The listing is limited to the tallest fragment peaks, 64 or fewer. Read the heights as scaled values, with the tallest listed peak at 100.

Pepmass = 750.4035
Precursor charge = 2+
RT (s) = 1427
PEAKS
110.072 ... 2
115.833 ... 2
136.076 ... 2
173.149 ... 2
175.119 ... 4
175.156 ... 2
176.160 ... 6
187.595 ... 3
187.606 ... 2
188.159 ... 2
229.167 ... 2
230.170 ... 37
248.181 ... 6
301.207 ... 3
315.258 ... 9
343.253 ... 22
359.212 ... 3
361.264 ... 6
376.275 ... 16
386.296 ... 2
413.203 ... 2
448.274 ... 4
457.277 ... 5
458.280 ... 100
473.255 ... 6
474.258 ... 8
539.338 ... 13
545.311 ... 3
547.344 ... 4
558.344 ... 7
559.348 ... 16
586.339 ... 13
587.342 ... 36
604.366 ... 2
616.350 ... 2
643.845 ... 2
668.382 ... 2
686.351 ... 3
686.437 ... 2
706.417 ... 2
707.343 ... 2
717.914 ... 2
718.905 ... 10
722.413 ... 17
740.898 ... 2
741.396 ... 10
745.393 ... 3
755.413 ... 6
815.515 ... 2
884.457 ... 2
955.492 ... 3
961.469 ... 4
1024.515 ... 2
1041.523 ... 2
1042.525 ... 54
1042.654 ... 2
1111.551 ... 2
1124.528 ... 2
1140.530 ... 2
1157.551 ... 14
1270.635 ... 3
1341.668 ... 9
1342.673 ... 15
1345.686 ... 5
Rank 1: (tmt)-LN(deam)SAESEYK(tmt)
Match confidence: secure
Modified residues: a TMT 6/10/11-plex tag on the N-terminus, deamidation on N2 and a TMT 6/10/11-plex tag on K9 | Matched intensity: 57% | Cleavages seen: 8 of 8 | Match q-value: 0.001 | Precursor neutral mass: 1498.792 Da | Residues the ladder does not order: none
Matched peaks: immonium Y (136.08), cleaved tag (230.17), a1 (315.26), b1 (343.25), y1 (376.28), b2 (458.28), y2 (539.34), b3 (545.31), b4 (616.35), y3 (668.38), precursor-18^2 (741.40), b5 (745.39), y4 (755.41), y5 (884.46), y6 (955.49), b7 (961.47), y7-18 (1024.52), y7 (1042.53), b8 (1124.53), y8-17 (1140.53), y8 (1157.55)

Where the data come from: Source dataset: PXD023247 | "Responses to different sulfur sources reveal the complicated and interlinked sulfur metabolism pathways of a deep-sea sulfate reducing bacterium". Sample species: Oceanidesulfovibrio marinus. The sample: run type: fraction series; strain: CS1; material: cells. enzyme=trypsin. How were the spectra acquired? On Q Exactive Plus, using HCD.